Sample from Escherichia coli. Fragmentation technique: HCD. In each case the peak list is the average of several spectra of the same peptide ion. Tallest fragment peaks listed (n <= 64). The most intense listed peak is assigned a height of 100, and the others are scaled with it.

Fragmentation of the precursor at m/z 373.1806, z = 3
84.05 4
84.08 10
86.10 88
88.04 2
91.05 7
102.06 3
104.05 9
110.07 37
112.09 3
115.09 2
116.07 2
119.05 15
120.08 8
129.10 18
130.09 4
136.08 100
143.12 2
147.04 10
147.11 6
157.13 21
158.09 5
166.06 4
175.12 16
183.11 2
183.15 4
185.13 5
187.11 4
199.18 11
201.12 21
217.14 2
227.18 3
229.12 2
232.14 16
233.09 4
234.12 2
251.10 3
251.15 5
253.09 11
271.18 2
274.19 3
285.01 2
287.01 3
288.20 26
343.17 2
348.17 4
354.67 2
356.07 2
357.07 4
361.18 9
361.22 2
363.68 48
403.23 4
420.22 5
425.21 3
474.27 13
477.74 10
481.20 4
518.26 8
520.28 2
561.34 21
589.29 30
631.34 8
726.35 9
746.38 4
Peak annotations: 175.12 -> y1 +R, 232.14 -> y2 +G, 361.18 -> y3 +E, 474.27 -> y4 +I, 589.29 -> y5 +D, 726.35 -> y6 +H, 363.68 -> y6^2, 420.22 -> y7^2 +I, 477.74 -> y8^2 +D, 158.09 -> y1-NH3, 343.17 -> y3-H2O, 354.67 -> y6-H2O^2, 251.10 -> a2, 201.12 -> int. DI-CO, 229.12 -> int. DI, 251.15 -> int. IH, 253.09 -> int. HD, 481.20 -> int. DIHD, 84.05 -> immonium E-H2O, 86.10 -> immonium L/I, 88.04 -> immonium D, 102.06 -> immonium E, 110.07 -> immonium H, 112.09 -> immonium R-NH3, 136.08 -> immonium Y
Peptide call: YDIHDIEGR (high, 99%)
Mods: none; Molecular formula: C48H72N14O17; Share of listed intensity explained: 64%